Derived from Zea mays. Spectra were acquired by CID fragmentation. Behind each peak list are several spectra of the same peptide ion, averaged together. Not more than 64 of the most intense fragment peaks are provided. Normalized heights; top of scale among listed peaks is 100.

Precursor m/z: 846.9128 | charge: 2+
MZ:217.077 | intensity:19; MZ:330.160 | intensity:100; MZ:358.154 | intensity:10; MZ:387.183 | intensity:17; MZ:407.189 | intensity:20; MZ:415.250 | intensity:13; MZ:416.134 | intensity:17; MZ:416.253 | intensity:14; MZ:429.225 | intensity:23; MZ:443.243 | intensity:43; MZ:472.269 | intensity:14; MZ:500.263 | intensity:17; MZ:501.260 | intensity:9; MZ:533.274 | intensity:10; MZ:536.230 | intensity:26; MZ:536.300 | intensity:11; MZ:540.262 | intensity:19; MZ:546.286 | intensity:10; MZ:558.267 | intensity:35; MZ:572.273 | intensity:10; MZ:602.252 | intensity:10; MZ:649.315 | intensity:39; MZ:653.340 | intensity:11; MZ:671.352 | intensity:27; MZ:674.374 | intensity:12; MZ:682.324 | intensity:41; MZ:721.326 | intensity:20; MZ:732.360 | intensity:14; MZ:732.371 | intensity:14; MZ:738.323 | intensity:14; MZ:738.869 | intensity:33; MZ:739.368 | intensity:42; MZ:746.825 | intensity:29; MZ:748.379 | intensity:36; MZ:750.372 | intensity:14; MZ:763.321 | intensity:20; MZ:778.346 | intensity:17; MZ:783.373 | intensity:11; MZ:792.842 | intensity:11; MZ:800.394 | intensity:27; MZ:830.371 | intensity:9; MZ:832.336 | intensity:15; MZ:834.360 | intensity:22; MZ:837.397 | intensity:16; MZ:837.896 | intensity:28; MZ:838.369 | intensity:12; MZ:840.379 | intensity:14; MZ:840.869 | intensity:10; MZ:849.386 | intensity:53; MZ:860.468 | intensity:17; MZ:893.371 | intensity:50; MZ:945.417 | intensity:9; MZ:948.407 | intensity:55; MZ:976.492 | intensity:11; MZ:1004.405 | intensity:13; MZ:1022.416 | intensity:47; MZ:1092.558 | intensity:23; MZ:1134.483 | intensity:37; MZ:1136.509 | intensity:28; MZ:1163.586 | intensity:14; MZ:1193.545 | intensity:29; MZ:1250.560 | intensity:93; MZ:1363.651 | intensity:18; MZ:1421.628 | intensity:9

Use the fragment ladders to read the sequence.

With m/z 846.9128 and charge 2+, the precursor has a neutral mass of 1691.811 Da.

Take water plus a proton (19.018) as the start and read the y series from the C-terminus:
y? 407.189: +388.171 = a gap (residues unknown)
y? 536.230: +129.041 = E
y? 649.315: +113.085 = L/I
y? 748.379: +99.064 = V
y? 976.492: +228.113 = a gap that fits D + L/I, or E + V, or M + P (order open)
y? 1136.509: +160.017 = a gap that fits C + G (order open)
y? 1193.545: +57.036 = G
y? 1250.560: +57.015 = G
y? 1363.651: +113.091 = L/I
From the end of the y ladder to the whole peptide (MH+): 329.17 = a gap (residues unknown)

The b series goes from the N-terminus, and its starting value is a proton (1.007):
b2 217.077: +216.070 = a gap that fits D + T, or E + S (order open)
b3 330.160: +113.083 = L/I
b4 443.243: +113.083 = L/I
b5 500.263: +57.020 = G
b? 832.336: +332.073 = a gap (residues unknown)
b? 945.417: +113.081 = L/I

Between the cleavages of b 832.336 and y 976.492, by the precursor mass: 115.00 = D

From these steps alone: <216.070>LLGG<160.017>DLVLE<388.171>. Mass does not tell L from I, so L stands for either.

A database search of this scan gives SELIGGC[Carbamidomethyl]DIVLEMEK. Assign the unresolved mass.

Gap 216.070 -> SE (216.075)
Gap 160.017 -> C[Carbamidomethyl] (160.031)
Gap 388.171 -> MEK (388.178)
The whole peptide comes to 1691.811 Da, against 1691.811 measured.

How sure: very strong
Annotated peaks:
b_2: 217.077
b_3: 330.160
y_3: 407.189
a_4: 415.250
b_4: 443.243
a_5: 472.269
b_5: 500.263
b_5 13C: 501.260
y_4: 536.230
y_5: 649.315
y_12 2+: 682.324
y_13 2+: 738.869
y_13 2+ 13C: 739.368
y_6: 748.379
b_8: 832.336
precursor-H2O 2+: 837.896
precursor-NH3 2+: 838.369
b_9: 945.417
y_8: 976.492
y_9: 1136.509
y_10: 1193.545
y_11: 1250.560
y_12: 1363.651